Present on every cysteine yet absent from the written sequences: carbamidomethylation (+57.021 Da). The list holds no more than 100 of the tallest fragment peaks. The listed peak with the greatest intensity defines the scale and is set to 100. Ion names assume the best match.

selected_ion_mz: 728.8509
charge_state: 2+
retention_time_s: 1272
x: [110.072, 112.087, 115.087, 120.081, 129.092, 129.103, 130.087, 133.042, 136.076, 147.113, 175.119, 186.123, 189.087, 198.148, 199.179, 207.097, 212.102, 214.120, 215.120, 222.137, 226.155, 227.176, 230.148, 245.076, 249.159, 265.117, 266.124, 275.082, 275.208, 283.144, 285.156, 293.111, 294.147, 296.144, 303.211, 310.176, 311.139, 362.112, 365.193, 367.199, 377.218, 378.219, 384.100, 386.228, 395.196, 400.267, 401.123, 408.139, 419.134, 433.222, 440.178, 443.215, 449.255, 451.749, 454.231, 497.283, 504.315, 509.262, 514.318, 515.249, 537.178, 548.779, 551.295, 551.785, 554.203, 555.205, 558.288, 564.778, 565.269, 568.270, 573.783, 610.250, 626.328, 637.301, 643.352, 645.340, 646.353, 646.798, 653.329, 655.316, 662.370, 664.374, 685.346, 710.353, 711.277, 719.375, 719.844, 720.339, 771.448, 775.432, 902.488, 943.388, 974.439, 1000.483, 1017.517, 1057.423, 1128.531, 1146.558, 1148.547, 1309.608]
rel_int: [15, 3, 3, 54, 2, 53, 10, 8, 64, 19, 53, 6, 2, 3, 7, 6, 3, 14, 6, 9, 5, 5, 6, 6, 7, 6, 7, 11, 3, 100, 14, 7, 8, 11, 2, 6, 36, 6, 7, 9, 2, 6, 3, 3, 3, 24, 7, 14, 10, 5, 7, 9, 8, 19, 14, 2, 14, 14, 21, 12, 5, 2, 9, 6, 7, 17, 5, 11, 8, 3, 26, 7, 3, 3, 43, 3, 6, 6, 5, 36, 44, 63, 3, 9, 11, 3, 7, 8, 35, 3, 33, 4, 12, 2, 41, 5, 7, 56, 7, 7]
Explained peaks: a2 283.144, imm. Y 136.076, y9 1146.558, imm. F 120.081, y1 175.119, y5 643.352, y8 1017.517, y10^2 655.316, b2 311.139, y6 771.448, y7 902.488, y9^2 573.783, y3 400.267, y7^2 451.749, b4 555.205, y8^2 509.262, internal-YED 408.139, y9-18^2 564.778, y9-17^2 565.269, p-17^2 720.339, internal-YE 293.111, b3 440.178, p-18^2 719.844, internal-ED 245.076, y10-17^2 646.798, internal-YE-28 265.117, internal-PK 226.155, b8 1057.423, b7 943.388, y5-17 626.328, internal-NP 212.102, y6^2 386.228, imm. R-17 112.087, y2 303.211, y4-17 497.283, y6-18^2 377.218, y8-17 1000.483
Candidates:
* FYEDMKENPKR: 99%
Modified residues: none; Molecular formula: C64H97N17O20S; Intensity explained: 56%; Bond coverage: 10 of 10

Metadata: The sample derives from Homo sapiens. Recorded for this sample: material: liver tissue; method: LC-MS/MS, Q Exactive HF. These are HCD spectra.